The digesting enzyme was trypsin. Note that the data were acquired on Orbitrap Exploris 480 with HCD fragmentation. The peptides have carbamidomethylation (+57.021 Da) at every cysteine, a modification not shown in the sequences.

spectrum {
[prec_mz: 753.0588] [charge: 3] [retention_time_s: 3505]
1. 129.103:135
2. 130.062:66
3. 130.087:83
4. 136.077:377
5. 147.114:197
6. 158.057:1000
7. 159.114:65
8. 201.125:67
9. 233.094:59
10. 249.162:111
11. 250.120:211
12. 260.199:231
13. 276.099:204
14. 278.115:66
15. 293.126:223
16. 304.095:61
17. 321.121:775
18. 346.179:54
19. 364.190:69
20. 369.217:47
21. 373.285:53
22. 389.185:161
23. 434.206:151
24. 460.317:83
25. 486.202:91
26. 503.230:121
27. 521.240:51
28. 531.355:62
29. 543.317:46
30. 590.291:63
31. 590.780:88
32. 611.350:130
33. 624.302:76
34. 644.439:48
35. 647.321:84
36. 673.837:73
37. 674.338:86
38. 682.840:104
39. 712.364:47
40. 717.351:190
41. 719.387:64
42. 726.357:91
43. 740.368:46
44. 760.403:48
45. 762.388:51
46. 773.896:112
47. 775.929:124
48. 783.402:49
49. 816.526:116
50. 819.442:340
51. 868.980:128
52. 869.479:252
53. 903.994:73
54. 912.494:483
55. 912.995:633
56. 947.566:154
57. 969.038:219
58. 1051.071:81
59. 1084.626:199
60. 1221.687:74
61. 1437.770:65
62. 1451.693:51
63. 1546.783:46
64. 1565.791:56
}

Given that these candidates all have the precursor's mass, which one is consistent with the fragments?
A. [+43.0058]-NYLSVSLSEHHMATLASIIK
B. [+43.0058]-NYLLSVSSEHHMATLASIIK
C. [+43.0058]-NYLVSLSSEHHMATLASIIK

A, [+43.0058]-NYLSVSLSEHHMATLASIIK. Matching b and y ions: 22 for A, 18 for B and 19 for C.

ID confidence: 90%
Assigned peaks: 129.103 -> y1-H2O, 130.062 -> a1, 130.087 -> y1-NH3, 136.077 -> imm. Y, 147.114 -> y1, 158.057 -> b1, 201.125 -> int LS, 260.199 -> y2, 293.126 -> a2, 304.095 -> b2-NH3, 321.121 -> b2, 346.179 -> int YLS-H2O, 364.190 -> int YLS, 373.285 -> y3, 434.206 -> b3, 460.317 -> y4, 503.230 -> b4-H2O, 521.240 -> b4, 531.355 -> y5, 611.350 -> y11^2, 644.439 -> y6, 719.387 -> y13^2, 775.929 -> y14^2, 816.526 -> y8, 819.442 -> y15^2, 868.980 -> y16^2, 869.479 -> y16^2 13C, 912.494 -> y17^2, 912.995 -> y17^2 13C, 947.566 -> y9, 969.038 -> y18^2, 1084.626 -> y10, 1221.687 -> y11, 1437.770 -> y13